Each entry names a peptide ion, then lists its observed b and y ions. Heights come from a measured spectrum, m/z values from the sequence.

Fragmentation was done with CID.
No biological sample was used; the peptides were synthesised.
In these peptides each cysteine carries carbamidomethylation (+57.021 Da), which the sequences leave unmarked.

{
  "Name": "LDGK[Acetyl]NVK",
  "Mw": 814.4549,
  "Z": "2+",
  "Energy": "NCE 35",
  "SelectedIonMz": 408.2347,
  "data": [[147.113, 11, "y1"], [228.626, 2, "b4++"], [229.118, 38, "b2"], [246.181, 3, "y2"], [285.648, 2, "b5++"], [286.140, 3, "b3"], [294.179, 3, "y5++"], [335.182, 2, "b6++"], [351.693, 8, "y6++"], [360.224, 7, "y3"], [456.245, 2, "b4"], [530.330, 3, "y4"], [570.288, 3, "b5"], [587.351, 100, "y5"], [669.357, 11, "b6"], [702.378, 39, "y6"]]
}

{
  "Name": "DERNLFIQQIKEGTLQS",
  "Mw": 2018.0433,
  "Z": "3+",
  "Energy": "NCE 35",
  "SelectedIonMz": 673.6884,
  "data": [[234.108, 6, "y2"], [347.193, 2, "y3"], [388.190, 3, "b6++"], [401.178, 1, "b3"], [438.245, 2, "y8++"], [444.732, 12, "b7++"], [448.240, 2, "y4"], [502.275, 3, "y9++"], [505.262, 4, "y5"], [508.762, 15, "b8++"], [515.221, 1, "b4"], [566.304, 8, "y10++"], [572.791, 29, "b9++"], [622.846, 4, "y11++"], [628.305, 7, "b5"], [629.333, 48, "b10++"], [634.304, 8, "y6"], [693.380, 7, "b11++"], [696.380, 3, "y12++"], [752.922, 2, "y13++"], [757.902, 13, "b12++"], [762.399, 31, "y7"], [775.373, 18, "b6"], [786.412, 21, "b13++"], [836.936, 51, "b14++"], [875.483, 15, "y8"], [887.994, 2, "y15++"], [888.457, 21, "b7"], [893.478, 100, "b15++"], [957.508, 19, "b16++"], [1003.542, 8, "y9"], [1016.516, 8, "b8"], [1131.600, 2, "y10"], [1144.575, 6, "b9"], [1257.659, 8, "b10"]]
}

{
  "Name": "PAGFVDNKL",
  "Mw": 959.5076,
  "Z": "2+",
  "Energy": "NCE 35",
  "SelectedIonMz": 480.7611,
  "data": [[169.097, 16, "b2"], [226.119, 18, "b3"], [245.137, 2, "y4++"], [260.197, 5, "y2"], [368.205, 1, "y6++"], [373.187, 25, "b4"], [374.240, 53, "y3"], [396.716, 3, "y7++"], [415.214, 15, "b8++"], [432.235, 3, "y8++"], [472.255, 100, "b5"], [489.267, 11, "y4"], [587.282, 55, "b6"], [588.335, 40, "y5"], [701.325, 7, "b7"], [735.404, 6, "y6"], [792.425, 51, "y7"], [829.420, 16, "b8"], [863.462, 14, "y8"]]
}

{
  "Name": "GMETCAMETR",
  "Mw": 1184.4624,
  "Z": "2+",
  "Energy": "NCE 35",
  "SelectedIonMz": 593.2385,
  "data": [[175.119, 2, "y1"], [189.069, 6, "b2"], [276.167, 19, "y2"], [304.147, 1, "y5++"], [318.112, 10, "b3"], [384.162, 2, "y6++"], [405.209, 34, "y3"], [419.159, 100, "b4"], [434.686, 2, "y7++"], [499.208, 20, "y8++"], [536.250, 28, "y4"], [564.728, 7, "y9++"], [579.190, 11, "b5"], [607.287, 27, "y5"], [650.227, 10, "b6"], [767.317, 30, "y6"], [781.268, 16, "b7"], [868.365, 39, "y7"], [910.310, 12, "b8"], [997.408, 18, "y8"], [1011.358, 5, "b9"]]
}

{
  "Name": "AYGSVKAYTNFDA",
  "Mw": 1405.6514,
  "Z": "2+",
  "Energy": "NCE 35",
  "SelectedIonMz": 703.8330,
  "data": [[235.108, 2, "b2"], [352.150, 4, "y3"], [379.161, 2, "b4"], [466.193, 3, "y4"], [478.230, 11, "b5"], [528.261, 6, "b10++"], [567.241, 11, "y5"], [586.783, 1, "y11++"], [601.796, 13, "b11++"], [606.325, 5, "b6"], [659.309, 100, "b12++"], [668.314, 3, "y12++"], [677.362, 9, "b7"], [730.304, 4, "y6"], [801.341, 5, "y7"], [840.425, 30, "b8"], [929.436, 10, "y8"], [941.473, 12, "b9"], [1028.505, 3, "y9"], [1055.516, 12, "b10"], [1115.537, 2, "y10"], [1172.558, 7, "y11"], [1202.584, 12, "b11"]]
}